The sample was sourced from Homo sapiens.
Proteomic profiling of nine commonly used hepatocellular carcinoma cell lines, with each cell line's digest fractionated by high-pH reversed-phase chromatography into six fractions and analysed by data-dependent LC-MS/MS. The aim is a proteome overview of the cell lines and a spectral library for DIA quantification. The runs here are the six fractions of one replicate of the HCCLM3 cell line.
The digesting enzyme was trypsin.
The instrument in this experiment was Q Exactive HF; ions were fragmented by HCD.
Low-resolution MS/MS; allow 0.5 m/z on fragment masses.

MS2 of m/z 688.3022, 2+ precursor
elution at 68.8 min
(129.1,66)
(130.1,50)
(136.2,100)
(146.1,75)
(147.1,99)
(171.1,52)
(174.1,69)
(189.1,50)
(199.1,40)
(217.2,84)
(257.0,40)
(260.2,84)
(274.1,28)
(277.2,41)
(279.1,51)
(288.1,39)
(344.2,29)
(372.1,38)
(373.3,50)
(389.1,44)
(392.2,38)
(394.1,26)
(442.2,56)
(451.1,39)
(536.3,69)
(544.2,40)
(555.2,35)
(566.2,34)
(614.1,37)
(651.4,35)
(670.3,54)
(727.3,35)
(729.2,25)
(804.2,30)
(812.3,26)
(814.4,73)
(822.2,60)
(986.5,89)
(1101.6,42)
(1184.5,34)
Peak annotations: y1 = 147.1; y2 = 260.2; y3 = 373.3; y4 = 536.3; y5 = 651.4; y6 = 814.4; y8 = 986.5; y9 = 1101.6; b1 = 174.1; y1-H2O = 129.1; b2-H2O = 257.0; b3-H2O = 372.1; b5-H2O = 544.2; b7-H2O = 822.2; a1 = 146.1; a7 = 812.3; imm Y = 136.2
Proposed peptide: (+42.01)-MTDGDYDYLIK - 0.90
Modifications: acetylation on the N-terminus; Chemical formula: C61H90N12O22S; Calculated monoisotopic mass: 1374.6013 Da; Precursor mass error: -8.3 ppm; Matched intensity: 53%; Organism: Homo sapiens; Residues the ladder does not order: G4-D5